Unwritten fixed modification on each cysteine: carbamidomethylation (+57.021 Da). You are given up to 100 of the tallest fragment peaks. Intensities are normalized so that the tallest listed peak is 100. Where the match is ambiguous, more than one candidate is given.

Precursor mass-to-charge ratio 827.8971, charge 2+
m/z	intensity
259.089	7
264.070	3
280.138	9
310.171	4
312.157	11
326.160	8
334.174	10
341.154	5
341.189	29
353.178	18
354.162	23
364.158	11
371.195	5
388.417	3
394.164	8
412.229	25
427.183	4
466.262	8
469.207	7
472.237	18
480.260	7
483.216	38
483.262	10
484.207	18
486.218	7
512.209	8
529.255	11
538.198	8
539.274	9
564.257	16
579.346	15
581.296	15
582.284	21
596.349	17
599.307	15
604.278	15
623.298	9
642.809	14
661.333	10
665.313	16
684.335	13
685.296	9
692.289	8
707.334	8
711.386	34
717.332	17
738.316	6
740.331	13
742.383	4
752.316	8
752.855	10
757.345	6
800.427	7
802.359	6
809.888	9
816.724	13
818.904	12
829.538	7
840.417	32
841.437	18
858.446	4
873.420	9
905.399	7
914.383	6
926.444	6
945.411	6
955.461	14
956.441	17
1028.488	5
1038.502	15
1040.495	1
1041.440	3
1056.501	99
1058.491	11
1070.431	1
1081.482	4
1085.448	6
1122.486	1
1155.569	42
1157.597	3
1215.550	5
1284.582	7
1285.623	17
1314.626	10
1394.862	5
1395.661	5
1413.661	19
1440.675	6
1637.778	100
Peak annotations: y3 (341.189), y4 (412.229), y5 (483.262), y6 (596.349), y7 (711.386), y8 (840.417), y9 (955.461), y10 (1056.501), y11 (1155.569), y12 (1284.582), y12(2+) (642.809), y13 (1413.661), y13(2+) (707.334), b3 (371.195), b5 (599.307), b12 (1314.626), y10-H2O (1038.502), y13-H2O (1395.661), b3-H2O (353.178), b3-NH3 (354.162), b4-NH3 (483.216), b5-H2O (581.296), b5-NH3 (582.284), b9-H2O (1041.440), b13-H2O(2+) (717.332), prec-H2O(2+) (818.904)
Candidate: QLEEVTDEDIAAHGK, high
Modifications: none | Chemical formula: C69H111N19O28 | Mass error: -3.0 ppm | Explained intensity: 47% | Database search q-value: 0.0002 | Source protein: Versican core protein (VCAN, P13611) | Protein's organism: Homo sapiens | Observed mass: 1653.780 Da | Residues the ladder does not order: Q1-L2, H13-K15

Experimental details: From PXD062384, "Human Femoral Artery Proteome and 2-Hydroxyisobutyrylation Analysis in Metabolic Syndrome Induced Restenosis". Species: Homo sapiens. Enzyme: trypsin. Instrument = timsTOF Pro. The peak lists were processed by MaxQuant, which moves fragments of known charge to their 1+ m/z.